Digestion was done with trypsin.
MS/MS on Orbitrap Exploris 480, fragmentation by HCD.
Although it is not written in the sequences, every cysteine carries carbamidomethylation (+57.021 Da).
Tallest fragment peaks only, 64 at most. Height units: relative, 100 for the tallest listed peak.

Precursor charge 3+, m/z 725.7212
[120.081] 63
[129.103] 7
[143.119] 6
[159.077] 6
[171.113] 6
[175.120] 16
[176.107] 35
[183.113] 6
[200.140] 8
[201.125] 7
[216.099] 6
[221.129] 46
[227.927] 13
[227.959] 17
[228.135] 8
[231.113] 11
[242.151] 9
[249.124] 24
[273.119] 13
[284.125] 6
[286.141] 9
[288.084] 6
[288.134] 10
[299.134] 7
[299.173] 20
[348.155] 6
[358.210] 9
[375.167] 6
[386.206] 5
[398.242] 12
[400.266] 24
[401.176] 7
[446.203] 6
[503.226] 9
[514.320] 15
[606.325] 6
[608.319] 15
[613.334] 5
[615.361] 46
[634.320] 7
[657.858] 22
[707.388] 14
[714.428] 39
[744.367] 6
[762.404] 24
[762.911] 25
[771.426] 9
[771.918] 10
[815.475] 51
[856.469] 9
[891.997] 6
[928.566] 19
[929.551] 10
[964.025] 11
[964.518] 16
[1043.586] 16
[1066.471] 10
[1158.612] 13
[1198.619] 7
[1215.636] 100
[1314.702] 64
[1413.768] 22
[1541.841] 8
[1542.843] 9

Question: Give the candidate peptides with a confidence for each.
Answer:
* FTGSAGIQVVGDDLTVTNPKR (secure)

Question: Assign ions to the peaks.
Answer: y1 175.120; y3 400.266; y4 514.320; y5 615.361; y6 714.428; y7 815.475; y8 928.566; y9 1043.586; y10 1158.612; y11 1215.636; y11++ 608.319; y12 1314.702; y12++ 657.858; y13 1413.768; y13++ 707.388; y14 1541.841; y14++ 771.426; y16++ 856.469; y17++ 891.997; y19++ 964.025; b2 249.124; b7 634.320; y5-H2O++ 299.173; y11-NH3 1198.619; y14-H2O++ 762.404; y14-NH3++ 762.911; b2-H2O 231.113; b3-H2O 288.134; b4-H2O 375.167; b5-H2O 446.203; b6-H2O 503.226; b8-H2O 744.367; a2 221.129; a7 606.325; int. GI-CO 143.119; int. TG 159.077; int. GI 171.113; int. TV-H2O 183.113; int. QV-CO 200.140; int. TV 201.125; int. TN 216.099; int. QV 228.135; int. IQ 242.151; int. GSAG 273.119; int. GDD 288.084; int. GIQV 398.242; imm. F 120.081; y14 isotope 1542.843